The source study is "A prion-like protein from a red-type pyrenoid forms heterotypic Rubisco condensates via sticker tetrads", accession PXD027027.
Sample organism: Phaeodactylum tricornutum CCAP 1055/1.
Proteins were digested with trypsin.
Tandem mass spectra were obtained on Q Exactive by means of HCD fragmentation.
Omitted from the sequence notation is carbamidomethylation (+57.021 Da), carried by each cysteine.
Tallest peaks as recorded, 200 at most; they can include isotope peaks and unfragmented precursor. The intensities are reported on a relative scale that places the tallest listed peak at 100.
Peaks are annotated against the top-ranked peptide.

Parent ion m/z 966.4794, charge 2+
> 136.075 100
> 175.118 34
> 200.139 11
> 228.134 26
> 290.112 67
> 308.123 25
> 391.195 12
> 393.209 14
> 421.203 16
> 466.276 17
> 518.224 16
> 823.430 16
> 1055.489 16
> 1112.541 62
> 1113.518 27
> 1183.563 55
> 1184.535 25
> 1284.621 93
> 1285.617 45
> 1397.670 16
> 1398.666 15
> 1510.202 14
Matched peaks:
  136.075 immonium Y
  1284.621 y11+
  290.112 b3-H2O+
  1112.541 y9+
  1183.563 y10+
  1285.617 y11+ M+1
  175.118 y1+
  228.134 int LN
  308.123 b3+
  466.276 y3+
  421.203 b4+
  518.224 b5-NH3+
  823.430 y6+
  393.209 a4+
  391.195 int YLN
  200.139 int LN-CO
Rank 1: GSYLNITAGTMEEVYKR (prob. 0.99)
PTMs: none; Calculated monoisotopic mass: 1930.9459 Da; Bonds covered: 8 of 16; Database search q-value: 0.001; Source protein: Ribulose bisphosphate carboxylase large chain (rbcL, Q9TK52); Precursor neutral mass: 1930.944 Da; Order taken from the database: G1-Y3, N5-I6, G9-M11, E12-V14, Y15-K16